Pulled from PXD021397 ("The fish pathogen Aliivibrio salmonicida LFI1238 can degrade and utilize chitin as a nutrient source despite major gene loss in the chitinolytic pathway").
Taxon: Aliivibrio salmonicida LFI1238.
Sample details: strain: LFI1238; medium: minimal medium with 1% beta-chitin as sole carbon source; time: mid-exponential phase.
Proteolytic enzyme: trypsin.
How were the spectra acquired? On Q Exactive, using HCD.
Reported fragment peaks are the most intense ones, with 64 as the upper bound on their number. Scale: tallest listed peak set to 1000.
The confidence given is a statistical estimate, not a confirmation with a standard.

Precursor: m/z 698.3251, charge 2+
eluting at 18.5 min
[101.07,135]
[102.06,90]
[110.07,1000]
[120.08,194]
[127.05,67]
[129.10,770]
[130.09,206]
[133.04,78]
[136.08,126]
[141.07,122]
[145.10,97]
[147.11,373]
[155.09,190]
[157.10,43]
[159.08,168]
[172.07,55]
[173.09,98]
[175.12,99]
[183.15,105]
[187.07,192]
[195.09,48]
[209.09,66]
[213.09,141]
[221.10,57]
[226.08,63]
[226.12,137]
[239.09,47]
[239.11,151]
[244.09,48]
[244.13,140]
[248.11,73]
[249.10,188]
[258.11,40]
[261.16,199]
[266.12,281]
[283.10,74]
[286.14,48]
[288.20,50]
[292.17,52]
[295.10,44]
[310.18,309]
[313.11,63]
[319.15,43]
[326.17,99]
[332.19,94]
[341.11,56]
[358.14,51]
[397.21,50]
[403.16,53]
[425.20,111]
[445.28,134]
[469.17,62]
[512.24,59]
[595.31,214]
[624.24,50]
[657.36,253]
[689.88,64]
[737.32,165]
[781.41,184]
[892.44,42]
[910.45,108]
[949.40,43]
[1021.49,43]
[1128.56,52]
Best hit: GEGNQESVGLDYK
Posterior probability: 0.99
Next best: none
Modifications: none
Elemental formula: C58H90N16O24
Precursor mass error: +3.0 ppm
Bond coverage: 9 of 12
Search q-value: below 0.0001
Protein match: Pyruvate kinase (pykA, B6ERK0)
Protein's organism: Aliivibrio salmonicida
Order taken from the database: G1-E2, S7-V8, G9-L10
What each peak is:
101.07,imm(Q)
102.06,imm(E)
129.10,y1-H2O
130.09,y1-NH3
136.08,imm(Y)
147.11,y1
159.08,a2
187.07,b2
226.08,b3-H2O
226.12,internal SVG-H2O
244.09,b3
244.13,internal SVG
286.14,internal GLD
292.17,y2-H2O
310.18,y2
341.11,b4-NH3
358.14,b4
425.20,y3
469.17,b5-NH3
595.31,y5
781.41,y7
892.44,y8-H2O
910.45,y8
1021.49,y9-NH3